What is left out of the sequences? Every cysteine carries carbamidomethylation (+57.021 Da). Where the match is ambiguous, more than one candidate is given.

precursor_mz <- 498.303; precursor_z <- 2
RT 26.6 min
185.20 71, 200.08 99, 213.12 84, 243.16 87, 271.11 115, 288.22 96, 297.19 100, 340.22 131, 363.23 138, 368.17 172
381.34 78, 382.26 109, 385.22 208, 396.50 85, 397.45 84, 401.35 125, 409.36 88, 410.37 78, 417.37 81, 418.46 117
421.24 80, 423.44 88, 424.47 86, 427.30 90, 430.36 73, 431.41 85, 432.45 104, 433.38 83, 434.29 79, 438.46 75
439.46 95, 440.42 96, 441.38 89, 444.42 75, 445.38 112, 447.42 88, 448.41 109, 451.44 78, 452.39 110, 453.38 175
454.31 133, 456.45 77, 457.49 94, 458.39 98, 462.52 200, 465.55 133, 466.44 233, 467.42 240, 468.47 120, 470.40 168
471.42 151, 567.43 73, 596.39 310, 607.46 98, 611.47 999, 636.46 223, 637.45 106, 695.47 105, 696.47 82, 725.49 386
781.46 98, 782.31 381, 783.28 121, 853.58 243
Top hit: AAGANPIILR (99%)
Modified residues: none; Elemental formula: C44H78N14O12; Calculated monoisotopic mass: 994.5924 Da; Matched intensity: 32%; Bonds covered: 6 of 9; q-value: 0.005; Neutral mass: 994.591 Da; Specificity: one end was not made by the enzyme; Stretches of unproven order: P6-I7, L9-R10
Matched peaks: 200.08 = b3+ | 243.16 = a4+ | 271.11 = b4+ | 288.22 = y2+ | 363.23 = y6++ | 368.17 = b5-NH3+ | 385.22 = b5+ | 401.35 = y3+ | 427.30 = y8++ | 567.43 = a7+ | 611.47 = y5+ | 725.49 = y6+ | 853.58 = y8+

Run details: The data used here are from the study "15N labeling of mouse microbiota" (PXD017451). Sample conditions: organism: Mus musculus gut microbiota; material: stool; treatment: 15N-labelled diet; mixture: labelled sample plus unlabelled day 0 reference. The digestion used trypsin. Instrument used: LTQ Orbitrap Elite. Fragmentation used: CID. Fragment masses are of low resolution, good to about 0.5 m/z.